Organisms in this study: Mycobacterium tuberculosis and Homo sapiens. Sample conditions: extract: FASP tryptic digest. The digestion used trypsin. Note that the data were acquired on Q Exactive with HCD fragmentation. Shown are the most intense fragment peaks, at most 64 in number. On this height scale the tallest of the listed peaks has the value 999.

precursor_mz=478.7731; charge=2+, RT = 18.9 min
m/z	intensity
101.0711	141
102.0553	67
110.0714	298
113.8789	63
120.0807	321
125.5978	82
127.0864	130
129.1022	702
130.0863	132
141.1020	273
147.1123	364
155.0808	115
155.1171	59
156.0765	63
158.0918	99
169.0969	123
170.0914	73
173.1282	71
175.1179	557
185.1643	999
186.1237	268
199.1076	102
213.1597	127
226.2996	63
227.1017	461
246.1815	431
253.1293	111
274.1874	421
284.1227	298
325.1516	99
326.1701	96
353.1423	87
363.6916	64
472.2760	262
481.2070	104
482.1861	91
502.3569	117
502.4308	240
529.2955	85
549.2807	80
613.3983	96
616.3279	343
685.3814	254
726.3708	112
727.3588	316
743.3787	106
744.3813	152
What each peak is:
101.0711	Imm-Q
102.0553	Imm-E
129.1022	y1-H2O
130.0863	y1-NH3
147.1123	y1
185.1643	a2
213.1597	b2
246.1815	y2
284.1227	internal-GPE
326.1701	internal-PEV
363.6916	y7-H2O^2+
472.2760	y4
529.2955	y5
616.3279	y6
726.3708	y7-H2O
727.3588	y7-NH3
744.3813	y7
Likeliest peptide: LVQSGPEVK
Probability: 99%
Precursor mass error: -2.3 ppm
Bonds covered: 6 of 8
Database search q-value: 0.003
Taxon: Homo sapiens
Precursor neutral mass: 955.532 Da
Specificity: one end was not made by the enzyme
Order not shown by the fragments: L1-V2, P6-E7